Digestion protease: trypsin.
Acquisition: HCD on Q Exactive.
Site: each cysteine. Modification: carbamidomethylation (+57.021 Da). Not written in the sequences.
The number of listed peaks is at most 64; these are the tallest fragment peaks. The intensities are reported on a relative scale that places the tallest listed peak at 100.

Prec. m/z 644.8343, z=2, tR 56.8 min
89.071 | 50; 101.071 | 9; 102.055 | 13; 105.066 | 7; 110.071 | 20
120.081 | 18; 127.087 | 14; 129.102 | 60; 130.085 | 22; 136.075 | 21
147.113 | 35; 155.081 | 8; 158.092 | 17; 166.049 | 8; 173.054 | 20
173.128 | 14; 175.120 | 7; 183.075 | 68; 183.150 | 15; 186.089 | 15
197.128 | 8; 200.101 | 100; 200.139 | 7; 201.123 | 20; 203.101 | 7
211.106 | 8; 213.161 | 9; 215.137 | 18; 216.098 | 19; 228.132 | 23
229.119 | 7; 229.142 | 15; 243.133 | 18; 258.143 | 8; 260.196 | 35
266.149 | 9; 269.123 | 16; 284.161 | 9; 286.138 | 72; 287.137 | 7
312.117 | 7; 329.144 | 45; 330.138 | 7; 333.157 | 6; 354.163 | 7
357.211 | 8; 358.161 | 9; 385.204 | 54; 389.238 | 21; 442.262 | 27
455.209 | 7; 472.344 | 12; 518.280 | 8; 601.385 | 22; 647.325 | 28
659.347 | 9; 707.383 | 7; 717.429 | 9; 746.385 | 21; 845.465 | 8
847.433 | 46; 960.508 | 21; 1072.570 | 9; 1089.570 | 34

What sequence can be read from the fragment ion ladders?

The precursor ion at m/z 644.8343 carries charge 2+, so its neutral mass is 1287.654 Da.

The y ions, taken from the C-terminus, build up from water plus a proton (19.018):
y1 147.113: +128.095 = K
y3 389.238: +242.125 = a gap that fits E + L/I, or K + N (order open)
y4 518.280: +129.042 = E
y5 647.325: +129.045 = E
y6 746.385: +99.060 = V
y7 847.433: +101.048 = T
y8 960.508: +113.075 = L/I
y9 1089.570: +129.062 = E
MH+ - last y ion: 199.09 = a gap that fits A + Q (order open)

From a start of one proton (1.007), the b ions read from the N-terminal end:
b2 200.101: +199.094 = a gap that fits A + Q (order open)
b3 329.144: +129.043 = E

Together the steps give <gap 199.094>ELTVEE<gap 242.125>K, with each open stretch written as its mass. Mass does not tell L from I, so L stands for either.

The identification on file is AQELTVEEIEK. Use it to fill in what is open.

- AQ: calculated 199.096, observed 199.094
- IE: calculated 242.127, observed 242.125
Total: 1287.656 Da calculated, 1287.654 Da from the precursor.

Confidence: 0.99
Peaks accounted for: 101.071 is immonium Q, 102.055 is immonium E, 129.102 is y1-H2O, 130.085 is y1-NH3, 147.113 is y1, 183.075 is b2-NH3, 200.101 is b2, 258.143 is y2-H2O, 312.117 is b3-NH3, 329.144 is b3, 358.161 is internal-VEE, 389.238 is y3, 518.280 is y4, 647.325 is y5, 746.385 is y6, 847.433 is y7, 960.508 is y8, 1089.570 is y9